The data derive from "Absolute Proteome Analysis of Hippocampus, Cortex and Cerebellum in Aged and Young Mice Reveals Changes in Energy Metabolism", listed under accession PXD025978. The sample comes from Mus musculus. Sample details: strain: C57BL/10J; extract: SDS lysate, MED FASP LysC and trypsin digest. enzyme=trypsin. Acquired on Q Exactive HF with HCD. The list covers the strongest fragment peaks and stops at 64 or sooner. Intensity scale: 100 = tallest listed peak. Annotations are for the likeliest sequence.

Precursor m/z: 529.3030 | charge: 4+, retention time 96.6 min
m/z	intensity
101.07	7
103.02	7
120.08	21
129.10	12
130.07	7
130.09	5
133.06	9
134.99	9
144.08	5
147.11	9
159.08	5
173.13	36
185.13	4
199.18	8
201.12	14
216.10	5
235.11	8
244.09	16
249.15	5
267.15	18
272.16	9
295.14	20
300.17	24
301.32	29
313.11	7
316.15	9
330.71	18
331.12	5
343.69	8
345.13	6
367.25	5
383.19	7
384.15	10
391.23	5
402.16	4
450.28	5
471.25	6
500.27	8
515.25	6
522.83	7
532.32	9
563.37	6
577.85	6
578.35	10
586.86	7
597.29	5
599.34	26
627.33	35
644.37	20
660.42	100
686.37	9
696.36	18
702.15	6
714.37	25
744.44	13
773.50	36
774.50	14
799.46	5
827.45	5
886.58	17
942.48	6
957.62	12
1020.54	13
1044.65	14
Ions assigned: 147.11 = y1+ +K, 450.28 = y3+ +RF, 563.37 = y4+ +L, 660.42 = y5+ +P, 330.71 = y5++, 773.50 = y6+ +L, 886.58 = y7+ +L, 957.62 = y8+ +A, 1044.65 = y9+ +S, 522.83 = y9++, 586.86 = y10++ +Q, 644.37 = y11++ +D, 744.44 = y13++ +SL, 471.25 = b4+, 627.33 = b6+ +GV, 714.37 = b7+ +S, 827.45 = b8+ +L, 942.48 = b9+ +D, 129.10 = y1-H2O+, 130.09 = y1-NH3+, 577.85 = y10-H2O++, 578.35 = y10-NH3++, 696.36 = b7-H2O+, 599.34 = a6+, 686.37 = a7+, 799.46 = a8+, 159.08 = internal SA, 173.13 = internal SL-CO, 185.13 = internal AL, 201.12 = internal SL, 216.10 = internal QS, 244.09 = internal DQ, 272.16 = internal SAL, 313.11 = internal DQS-H2O, 316.15 = internal SLD, 331.12 = internal DQS, 367.25 = internal PLR, 402.16 = internal DQSA, 101.07 = immonium Q, 120.08 = immonium F
Ranking:
1. GRWAGVSLDQSALLPLRFK - 99%
Mods: none
Formula: C97H156N28O25
Precursor error: +1.5 ppm
Intensity explained: 70%
Cleavages seen: 13 of 18
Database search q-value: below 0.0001
From protein: Adenylate cyclase type 9 (Adcy9, P51830)
Organism: Mus musculus
Neutral mass: 2113.183 Da